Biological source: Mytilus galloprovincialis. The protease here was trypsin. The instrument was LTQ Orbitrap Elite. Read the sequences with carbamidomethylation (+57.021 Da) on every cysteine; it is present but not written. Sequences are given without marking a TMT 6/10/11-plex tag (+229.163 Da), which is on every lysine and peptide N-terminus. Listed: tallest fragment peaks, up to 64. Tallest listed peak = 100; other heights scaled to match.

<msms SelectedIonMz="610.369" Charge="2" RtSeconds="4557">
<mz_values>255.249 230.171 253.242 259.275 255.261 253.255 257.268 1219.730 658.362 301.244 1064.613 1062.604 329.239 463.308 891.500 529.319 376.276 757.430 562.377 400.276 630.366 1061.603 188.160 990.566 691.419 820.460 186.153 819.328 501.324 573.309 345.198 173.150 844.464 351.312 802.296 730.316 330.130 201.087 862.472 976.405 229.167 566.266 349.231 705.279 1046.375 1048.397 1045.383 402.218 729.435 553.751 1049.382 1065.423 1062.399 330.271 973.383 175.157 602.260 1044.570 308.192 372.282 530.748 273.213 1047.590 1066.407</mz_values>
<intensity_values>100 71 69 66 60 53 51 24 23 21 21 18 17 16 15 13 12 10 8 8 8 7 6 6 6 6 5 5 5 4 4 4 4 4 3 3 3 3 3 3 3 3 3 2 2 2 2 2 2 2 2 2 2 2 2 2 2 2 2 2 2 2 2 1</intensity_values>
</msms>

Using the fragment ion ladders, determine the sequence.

Precursor neutral mass is 1218.723 Da (m/z 610.369, charge state 2+).

From the C-terminus, the y series, with water plus one proton (19.018) as its origin:
y1 376.276: +357.258 = K(+229.16)
y2 463.308: +87.032 = S
y3 562.377: +99.069 = V
y4 691.419: +129.042 = E
y5 820.460: +129.041 = E
y6 891.500: +71.040 = A
Difference between MH+ and the last y ion: 328.23 = V with the terminal +229.16

From the N-terminus, the b series, with one proton (1.007) as its origin:
b1 329.239: +328.232 = V with the terminal +229.16
b2 400.276: +71.037 = A
b3 529.319: +129.043 = E
b4 658.362: +129.043 = E
b5 757.430: +99.068 = V
b6 844.464: +87.034 = S
What is left from the last b ion to MH+ less water: 357.26 = K(+229.16)

Match = VAEEVSK, mass (calc.) = 1218.723 Da.

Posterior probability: 0.99
Fragment ions: [(230.171, "tag ion"), (1219.730, "prec"), (658.362, "b4"), (301.244, "a1"), (329.239, "b1"), (463.308, "y2"), (891.500, "y6"), (529.319, "b3"), (376.276, "y1"), (757.430, "b5"), (562.377, "y3"), (400.276, "b2"), (630.366, "a4"), (691.419, "y4"), (820.460, "y5"), (501.324, "a3"), (844.464, "b6"), (330.130, "int. AEE"), (402.218, "y5-NH3++"), (729.435, "a5"), (372.282, "a2")]